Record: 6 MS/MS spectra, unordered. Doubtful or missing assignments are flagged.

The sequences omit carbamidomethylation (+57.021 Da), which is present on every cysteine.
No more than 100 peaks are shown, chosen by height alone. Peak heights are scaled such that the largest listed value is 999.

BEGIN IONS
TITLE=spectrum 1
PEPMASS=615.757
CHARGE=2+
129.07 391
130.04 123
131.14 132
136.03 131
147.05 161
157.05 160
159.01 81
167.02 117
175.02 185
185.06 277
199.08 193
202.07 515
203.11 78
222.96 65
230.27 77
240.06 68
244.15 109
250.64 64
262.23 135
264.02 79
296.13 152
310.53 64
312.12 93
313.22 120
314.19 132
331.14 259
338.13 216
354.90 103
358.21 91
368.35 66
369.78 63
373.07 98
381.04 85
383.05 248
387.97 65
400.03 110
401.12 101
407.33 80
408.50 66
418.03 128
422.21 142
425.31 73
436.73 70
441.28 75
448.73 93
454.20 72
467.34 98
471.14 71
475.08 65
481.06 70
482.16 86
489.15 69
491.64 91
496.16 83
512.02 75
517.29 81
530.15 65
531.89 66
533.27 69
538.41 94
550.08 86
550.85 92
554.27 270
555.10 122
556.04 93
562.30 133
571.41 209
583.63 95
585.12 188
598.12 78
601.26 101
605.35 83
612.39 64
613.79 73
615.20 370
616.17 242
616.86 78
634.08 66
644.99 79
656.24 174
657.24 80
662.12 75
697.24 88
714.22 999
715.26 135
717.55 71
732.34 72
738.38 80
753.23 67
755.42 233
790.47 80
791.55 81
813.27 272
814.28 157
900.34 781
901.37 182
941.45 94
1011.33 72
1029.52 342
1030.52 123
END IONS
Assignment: SNESVCSEYR, high
Peak labels: y1 175.02, y2 338.13, y4 554.27, y5 714.22, y6 813.27, y6++ 407.33, y7 900.34, y8 1029.52, b2 202.07, b3 331.14, b4 418.03, b5 517.29, y1-H2O 157.05, y5-NH3 697.24, y8-H2O 1011.33, b2-NH3 185.06, b4-H2O 400.03, a5 489.15, imm(Y) 136.03, y4 M+1 555.10, y5 M+1 715.26, y6 M+1 814.28, y7 M+1 901.37, y8 M+1 1030.52

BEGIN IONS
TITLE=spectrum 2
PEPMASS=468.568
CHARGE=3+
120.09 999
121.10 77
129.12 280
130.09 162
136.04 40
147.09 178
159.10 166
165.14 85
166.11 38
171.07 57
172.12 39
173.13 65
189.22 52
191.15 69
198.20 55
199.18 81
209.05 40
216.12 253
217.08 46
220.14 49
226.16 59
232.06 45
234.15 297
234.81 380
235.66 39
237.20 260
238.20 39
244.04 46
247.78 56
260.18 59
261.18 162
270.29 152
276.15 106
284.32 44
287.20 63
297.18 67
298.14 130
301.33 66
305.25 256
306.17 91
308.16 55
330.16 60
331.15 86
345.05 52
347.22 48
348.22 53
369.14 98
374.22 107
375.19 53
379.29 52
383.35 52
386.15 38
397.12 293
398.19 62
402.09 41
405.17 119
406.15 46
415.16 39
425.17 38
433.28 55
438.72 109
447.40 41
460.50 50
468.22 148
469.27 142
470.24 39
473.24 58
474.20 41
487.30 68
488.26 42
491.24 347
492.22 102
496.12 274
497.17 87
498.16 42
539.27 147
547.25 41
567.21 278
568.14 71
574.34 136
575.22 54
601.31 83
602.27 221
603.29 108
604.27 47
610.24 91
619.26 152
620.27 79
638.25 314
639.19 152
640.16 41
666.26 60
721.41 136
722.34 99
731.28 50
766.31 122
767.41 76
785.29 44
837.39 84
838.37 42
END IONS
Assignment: VHCVAAFQWASK, high
Peak labels: y1 147.09, y2 234.15, y3 305.25, y4 491.24, y5 619.26, y6 766.31, y7 837.39, b2 237.20, b3 397.12, b3++ 199.18, b4 496.12, b5 567.21, b6 638.25, b7 785.29, y1-H2O 129.12, y2-H2O 216.12, y4-H2O 473.24, y5-H2O 601.31, y5-NH3 602.27, a3 369.14, a5 539.27, imm(F) 120.09, imm(W) 159.10, b3 M+1 398.19, y4 M+1 492.22, b4 M+1 497.17, b5 M+1 568.14, y5-NH3 M+1 603.29, b6 M+1 639.19, y6 M+1 767.41, y7 M+1 838.37

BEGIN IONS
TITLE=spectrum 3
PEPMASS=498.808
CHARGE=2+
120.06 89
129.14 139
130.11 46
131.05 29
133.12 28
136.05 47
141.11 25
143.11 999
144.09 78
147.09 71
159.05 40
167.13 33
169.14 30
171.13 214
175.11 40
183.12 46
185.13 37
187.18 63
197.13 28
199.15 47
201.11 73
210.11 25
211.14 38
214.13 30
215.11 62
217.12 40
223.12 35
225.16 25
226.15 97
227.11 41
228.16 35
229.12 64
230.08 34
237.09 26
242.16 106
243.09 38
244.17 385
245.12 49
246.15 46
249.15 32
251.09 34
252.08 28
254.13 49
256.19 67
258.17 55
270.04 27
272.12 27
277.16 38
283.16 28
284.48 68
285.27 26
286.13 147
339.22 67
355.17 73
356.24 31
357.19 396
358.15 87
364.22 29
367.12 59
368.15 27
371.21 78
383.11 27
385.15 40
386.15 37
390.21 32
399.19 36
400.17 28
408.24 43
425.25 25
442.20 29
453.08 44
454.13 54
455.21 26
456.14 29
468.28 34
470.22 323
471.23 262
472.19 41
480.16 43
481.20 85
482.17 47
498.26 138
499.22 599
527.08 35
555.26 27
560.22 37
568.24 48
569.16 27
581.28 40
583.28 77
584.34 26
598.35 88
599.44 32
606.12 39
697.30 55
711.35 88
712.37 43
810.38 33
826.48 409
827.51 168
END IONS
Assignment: N(+0.98)IANIILPK, fairly high; or NIAN(+0.98)IILPK, very low
The peaks do not settle the modification site.
Peak labels (top candidate): y1 147.09, y2 244.17, y3 357.19, y4 470.22, y5 583.28, b2 229.12, y1-H2O 129.14, y2-H2O 226.15, b2-H2O 211.14, b3-NH3 283.16, a2 201.11, a3 272.12, y3 M+1 358.15, y5 M+1 584.34

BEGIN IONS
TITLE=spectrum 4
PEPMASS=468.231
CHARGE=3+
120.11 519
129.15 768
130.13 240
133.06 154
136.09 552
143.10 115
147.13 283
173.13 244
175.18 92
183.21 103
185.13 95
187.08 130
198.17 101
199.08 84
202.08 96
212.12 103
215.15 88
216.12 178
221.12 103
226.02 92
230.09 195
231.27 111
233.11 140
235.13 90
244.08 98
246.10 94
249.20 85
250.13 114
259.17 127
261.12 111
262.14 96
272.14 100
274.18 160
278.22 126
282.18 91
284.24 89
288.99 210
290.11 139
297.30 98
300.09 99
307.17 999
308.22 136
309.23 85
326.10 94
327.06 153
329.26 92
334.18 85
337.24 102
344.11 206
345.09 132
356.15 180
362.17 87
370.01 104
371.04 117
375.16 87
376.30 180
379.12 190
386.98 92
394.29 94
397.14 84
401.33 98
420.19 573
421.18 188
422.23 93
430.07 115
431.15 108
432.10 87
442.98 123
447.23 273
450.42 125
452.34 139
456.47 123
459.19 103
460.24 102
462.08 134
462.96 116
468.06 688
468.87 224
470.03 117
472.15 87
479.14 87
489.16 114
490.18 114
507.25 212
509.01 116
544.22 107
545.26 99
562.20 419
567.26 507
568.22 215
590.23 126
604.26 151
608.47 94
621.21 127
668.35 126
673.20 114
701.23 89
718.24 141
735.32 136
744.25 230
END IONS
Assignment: KTNYNNTFICK, high
Peak labels: y1 147.13, y2 307.17, y3 420.19, y4 567.26, y5 668.35, b2 230.09, b3 344.11, b4 507.25, b5 621.21, b6 735.32, y1-H2O 129.15, b2-H2O 212.12, a2 202.08, imm(F) 120.11, imm(Y) 136.09, y3 M+1 421.18, y4 M+1 568.22

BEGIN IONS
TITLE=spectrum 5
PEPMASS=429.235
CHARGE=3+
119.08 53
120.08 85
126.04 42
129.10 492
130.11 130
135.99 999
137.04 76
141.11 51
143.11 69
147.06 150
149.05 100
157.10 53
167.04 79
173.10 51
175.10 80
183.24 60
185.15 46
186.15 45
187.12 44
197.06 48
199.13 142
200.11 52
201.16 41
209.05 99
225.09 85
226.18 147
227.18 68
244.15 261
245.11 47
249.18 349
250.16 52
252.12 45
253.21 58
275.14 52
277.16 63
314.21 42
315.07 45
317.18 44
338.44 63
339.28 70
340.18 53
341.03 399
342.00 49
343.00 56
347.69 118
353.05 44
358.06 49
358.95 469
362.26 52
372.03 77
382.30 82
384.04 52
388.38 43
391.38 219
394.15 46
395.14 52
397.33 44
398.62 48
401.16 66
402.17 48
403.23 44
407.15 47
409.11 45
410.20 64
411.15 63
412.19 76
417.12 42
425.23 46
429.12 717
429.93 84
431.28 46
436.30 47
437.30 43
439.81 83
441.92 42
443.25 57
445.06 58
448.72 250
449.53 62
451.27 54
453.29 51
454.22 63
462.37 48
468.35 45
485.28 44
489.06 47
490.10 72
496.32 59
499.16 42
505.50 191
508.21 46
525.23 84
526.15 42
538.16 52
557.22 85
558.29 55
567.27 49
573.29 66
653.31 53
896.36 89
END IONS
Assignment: YLLN(+0.98)SHNAKPK, low; or YLLNSHN(+0.98)AKPK, low
The peaks do not settle the modification site.
Peak labels (top candidate): y1 147.06, y2 244.15, y4 443.25, y5 557.22, y6++ 347.69, y7++ 391.38, y8 896.36, y9++ 505.50, b2 277.16, y1-H2O 129.10, y2-H2O 226.18, y7-H2O++ 382.30, y8-H2O++ 439.81, a2 249.18, y8++ or b8-H2O++ 448.72, imm(Y) 135.99

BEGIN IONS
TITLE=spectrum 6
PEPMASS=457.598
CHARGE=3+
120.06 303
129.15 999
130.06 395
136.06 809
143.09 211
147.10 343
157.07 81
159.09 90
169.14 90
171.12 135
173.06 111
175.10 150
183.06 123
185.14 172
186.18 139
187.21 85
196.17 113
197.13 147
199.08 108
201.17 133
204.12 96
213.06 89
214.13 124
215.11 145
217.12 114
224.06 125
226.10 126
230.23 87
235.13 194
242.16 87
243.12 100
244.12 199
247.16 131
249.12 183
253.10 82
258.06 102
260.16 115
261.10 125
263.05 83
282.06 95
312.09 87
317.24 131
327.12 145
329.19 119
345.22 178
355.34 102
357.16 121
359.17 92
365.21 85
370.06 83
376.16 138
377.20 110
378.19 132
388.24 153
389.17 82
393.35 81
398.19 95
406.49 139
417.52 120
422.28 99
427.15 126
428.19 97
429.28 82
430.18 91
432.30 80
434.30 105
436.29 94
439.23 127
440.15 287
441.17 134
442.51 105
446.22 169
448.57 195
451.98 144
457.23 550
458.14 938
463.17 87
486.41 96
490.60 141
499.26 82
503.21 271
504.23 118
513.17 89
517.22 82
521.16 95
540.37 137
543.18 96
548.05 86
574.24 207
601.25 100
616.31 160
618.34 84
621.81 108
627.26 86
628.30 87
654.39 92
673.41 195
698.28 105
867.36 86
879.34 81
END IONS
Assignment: KYVINHIN(+0.98)GAIK, high
Peak labels: y1 147.10, y2 260.16, y4 388.24, y5 503.21, y6 616.31, y8 867.36, y8++ 434.30, y10++ 540.37, y11++ 621.81, b5 618.34, b6++ 378.19, y1-H2O 129.15, imm(Y) 136.06

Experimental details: This one is from Plasmodium berghei anka. Fragment masses are of low resolution, good to about 0.5 m/z.